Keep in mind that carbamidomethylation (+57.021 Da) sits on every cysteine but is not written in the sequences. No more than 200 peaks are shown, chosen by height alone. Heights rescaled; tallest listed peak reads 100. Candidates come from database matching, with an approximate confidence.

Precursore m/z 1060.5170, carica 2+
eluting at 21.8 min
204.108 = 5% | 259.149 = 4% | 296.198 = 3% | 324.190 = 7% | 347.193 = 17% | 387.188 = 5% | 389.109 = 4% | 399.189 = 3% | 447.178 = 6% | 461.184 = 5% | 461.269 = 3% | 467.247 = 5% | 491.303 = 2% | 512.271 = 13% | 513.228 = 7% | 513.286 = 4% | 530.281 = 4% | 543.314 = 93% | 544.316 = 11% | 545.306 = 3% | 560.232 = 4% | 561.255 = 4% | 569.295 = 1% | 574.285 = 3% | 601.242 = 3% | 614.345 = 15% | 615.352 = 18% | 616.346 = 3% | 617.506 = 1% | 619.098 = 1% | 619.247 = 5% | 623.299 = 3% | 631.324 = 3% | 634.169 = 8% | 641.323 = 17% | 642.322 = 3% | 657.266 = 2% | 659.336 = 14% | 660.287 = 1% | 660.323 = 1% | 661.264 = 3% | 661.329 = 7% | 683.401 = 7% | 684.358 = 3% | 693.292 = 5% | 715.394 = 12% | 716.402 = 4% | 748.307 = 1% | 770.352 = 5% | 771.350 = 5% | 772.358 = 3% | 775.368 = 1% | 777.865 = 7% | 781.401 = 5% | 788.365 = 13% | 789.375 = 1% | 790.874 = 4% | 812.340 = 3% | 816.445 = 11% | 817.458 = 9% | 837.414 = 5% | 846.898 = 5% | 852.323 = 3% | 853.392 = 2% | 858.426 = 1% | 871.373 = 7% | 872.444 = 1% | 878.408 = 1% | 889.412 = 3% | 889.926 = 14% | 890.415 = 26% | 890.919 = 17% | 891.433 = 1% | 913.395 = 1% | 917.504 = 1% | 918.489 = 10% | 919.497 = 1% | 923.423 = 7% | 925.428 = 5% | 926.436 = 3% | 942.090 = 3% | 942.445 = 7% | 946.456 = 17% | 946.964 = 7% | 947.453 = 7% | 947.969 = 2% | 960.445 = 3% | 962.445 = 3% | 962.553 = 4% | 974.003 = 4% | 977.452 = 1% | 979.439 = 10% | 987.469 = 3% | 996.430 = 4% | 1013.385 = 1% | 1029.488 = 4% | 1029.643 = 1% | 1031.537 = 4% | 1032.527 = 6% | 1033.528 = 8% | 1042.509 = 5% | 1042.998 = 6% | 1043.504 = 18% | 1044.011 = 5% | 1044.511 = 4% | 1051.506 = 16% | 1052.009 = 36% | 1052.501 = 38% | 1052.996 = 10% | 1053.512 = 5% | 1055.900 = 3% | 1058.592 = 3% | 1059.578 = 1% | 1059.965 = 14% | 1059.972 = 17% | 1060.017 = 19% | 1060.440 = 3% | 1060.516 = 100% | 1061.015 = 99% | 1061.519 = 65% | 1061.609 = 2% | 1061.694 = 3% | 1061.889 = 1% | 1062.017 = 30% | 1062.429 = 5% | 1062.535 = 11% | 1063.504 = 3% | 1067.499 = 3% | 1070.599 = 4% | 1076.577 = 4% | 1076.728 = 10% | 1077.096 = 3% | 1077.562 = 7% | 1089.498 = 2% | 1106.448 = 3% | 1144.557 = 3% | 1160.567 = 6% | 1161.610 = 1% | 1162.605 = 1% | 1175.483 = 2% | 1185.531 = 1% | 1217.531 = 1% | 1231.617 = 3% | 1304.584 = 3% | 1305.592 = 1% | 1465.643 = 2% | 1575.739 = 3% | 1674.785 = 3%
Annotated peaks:
ion	m/z
y3	347.193
y5	543.314
y6	614.345
y7	715.394
y8	816.445
y9	917.504
y10	1031.537
y11	1160.567
y12	1231.617
y17^2+	889.926
y18^2+	946.456
b5	530.281
b6	659.336
b7	788.365
b8	889.412
b9	960.445
b10	1089.498
b12	1304.584
b16	1674.785
y19-NH3^2+	987.469
b3-H2O	324.190
b5-H2O	512.271
b6-H2O	641.323
b7-H2O	770.352
b9-H2O	942.445
b11-H2O	1185.531
parent-H2O^2+	1051.506
parent-NH3^2+	1052.009
parent^2+	1060.516
int(TEET)	461.184
y5 isotope	544.316
b6-H2O isotope	642.322
y7 isotope	716.402
b7 isotope	789.375
y18^2+ isotope	946.964
parent-NH3^2+ isotope	1052.501
parent-NH3^2+ 2nd isotope	1052.996
parent^2+ isotope	1061.015
parent^2+ 2nd isotope	1061.519
b12 isotope	1305.592
Call: EVISTEETAENTTTAPVAEK [confident, 99%]
Chemical formula: C88H146N22O38
Monoisotopic mass: 2119.0168 Da
Error: +1.2 ppm
Matched intensity: 56%
Cleavages seen: 15 of 19
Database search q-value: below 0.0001
Observed mass: 2119.019 Da
Order not shown by the fragments: E1-V2, S4-T5, A18-K20

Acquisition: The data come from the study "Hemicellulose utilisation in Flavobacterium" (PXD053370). This sample is of Flavobacterium sp. F52 origin. The sample: strain: DSM2064 (UW101); material: whole cells; medium: minimal A medium with xyloglucan. Digestion protease: trypsin. The mass spectrometer used for acquisition was Orbitrap Fusion.